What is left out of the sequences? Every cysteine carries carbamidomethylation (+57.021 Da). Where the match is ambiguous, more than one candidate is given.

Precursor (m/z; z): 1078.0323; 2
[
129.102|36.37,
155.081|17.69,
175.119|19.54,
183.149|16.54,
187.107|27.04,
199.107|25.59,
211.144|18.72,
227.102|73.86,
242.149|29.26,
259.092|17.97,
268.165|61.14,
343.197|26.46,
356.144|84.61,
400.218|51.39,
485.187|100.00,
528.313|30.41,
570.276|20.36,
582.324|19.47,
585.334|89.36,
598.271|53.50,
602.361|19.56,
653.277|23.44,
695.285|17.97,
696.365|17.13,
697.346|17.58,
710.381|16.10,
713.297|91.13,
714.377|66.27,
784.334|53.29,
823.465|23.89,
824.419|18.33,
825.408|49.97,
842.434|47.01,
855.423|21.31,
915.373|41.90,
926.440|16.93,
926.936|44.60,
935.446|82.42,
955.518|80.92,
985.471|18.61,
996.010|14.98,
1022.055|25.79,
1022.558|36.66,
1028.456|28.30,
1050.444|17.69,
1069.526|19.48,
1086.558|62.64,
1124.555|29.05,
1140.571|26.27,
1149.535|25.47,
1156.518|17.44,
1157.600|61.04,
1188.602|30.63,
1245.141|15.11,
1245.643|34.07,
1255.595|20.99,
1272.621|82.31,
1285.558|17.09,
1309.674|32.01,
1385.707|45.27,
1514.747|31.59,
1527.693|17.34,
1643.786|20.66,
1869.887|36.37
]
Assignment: VSVPEEELDAMLQEGKGPIN
Reliability: 0.99
Theoretical neutral mass: 2154.0515 Da | Error: -0.7 ppm | Matched intensity: 70% | Organism: Homo sapiens | Precursor neutral mass: 2154.050 Da | Cleavage: one end was not made by the enzyme | Order taken from the database: V1-S2, P4-E5, P18-N20
What each peak is:
485.19 internal-PEEE
713.30 internal-PEEELD
585.33 y(6)
356.14 internal-PEE
935.45 y(17)++
1272.62 y(12)
955.52 y(9)
227.10 internal-PE
714.38 y(7)
1086.56 y(10)
268.17 b(3)-H2O
1157.60 y(11)
598.27 internal-PEEEL
400.22 y(4)
825.41 y(8)-NH3
842.43 y(8)
1385.71 y(13)
926.94 y(17)-NH3++
1869.89 y(17)
1514.75 y(14)
528.31 y(5)
242.15 internal-LQ
187.11 b(2)
343.20 y(3)
1140.57 y(11)-NH3
199.11 internal-PE-CO
1255.60 y(12)-NH3
1643.79 y(15)
211.14 internal-PI
824.42 y(8)-H2O
259.09 internal-EE
155.08 internal-GP
697.35 y(7)-NH3
696.37 y(7)-H2O
926.44 y(17)-H2O++
183.15 internal-PI-CO

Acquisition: The sample was obtained from Homo sapiens. Recorded for this sample: material: right atrium biopsy; clinical group: mitral valve regurgitation; fraction: 3. Protease used: trypsin. The measurements used Q Exactive as the mass spectrometer and HCD for fragmentation.